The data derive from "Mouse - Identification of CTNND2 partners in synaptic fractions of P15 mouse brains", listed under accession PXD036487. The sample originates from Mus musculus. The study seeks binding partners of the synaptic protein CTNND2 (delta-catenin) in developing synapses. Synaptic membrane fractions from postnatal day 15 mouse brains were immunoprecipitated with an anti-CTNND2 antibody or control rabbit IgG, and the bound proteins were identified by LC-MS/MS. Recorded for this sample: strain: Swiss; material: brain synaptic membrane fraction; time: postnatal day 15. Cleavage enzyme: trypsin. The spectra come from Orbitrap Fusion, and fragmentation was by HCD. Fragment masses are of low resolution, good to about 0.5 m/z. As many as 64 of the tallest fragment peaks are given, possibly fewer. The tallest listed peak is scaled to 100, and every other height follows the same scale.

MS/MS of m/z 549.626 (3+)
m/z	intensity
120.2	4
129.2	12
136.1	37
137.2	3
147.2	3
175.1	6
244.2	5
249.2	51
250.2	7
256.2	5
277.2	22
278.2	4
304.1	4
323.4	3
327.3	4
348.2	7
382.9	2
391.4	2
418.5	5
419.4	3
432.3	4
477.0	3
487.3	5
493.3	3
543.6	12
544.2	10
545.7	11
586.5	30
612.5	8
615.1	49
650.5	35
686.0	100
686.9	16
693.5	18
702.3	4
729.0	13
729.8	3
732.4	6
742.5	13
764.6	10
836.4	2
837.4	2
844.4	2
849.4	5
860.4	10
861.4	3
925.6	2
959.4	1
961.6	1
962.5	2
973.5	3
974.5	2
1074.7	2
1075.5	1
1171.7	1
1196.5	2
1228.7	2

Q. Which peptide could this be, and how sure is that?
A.
#1 YLAAGPTIQYHKER 99%

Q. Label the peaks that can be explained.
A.
136.1: Imm-Y
175.1: y1
249.2: a2
277.2: b2
304.1: y2
348.2: b3
432.3: y3
487.3: y7++
543.6: prec-H2O+++
586.5: y9++
615.1: y10++
650.5: y11++
686.0: y12++
732.4: y5
742.5: y13++
860.4: y6
861.4: y6 M+1
973.5: y7
974.5: y7 M+1
1074.7: y8
1075.5: y8 M+1
1171.7: y9
1228.7: y10

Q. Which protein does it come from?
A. Vang-like protein 2 (Vangl2, Q91ZD4), residues 441 to 454.

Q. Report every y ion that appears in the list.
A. y1, y2, y3, y5, y6, y7, y8, y9, y10, y11, y12 and y13.

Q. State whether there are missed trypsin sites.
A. 1 left uncut: after K12.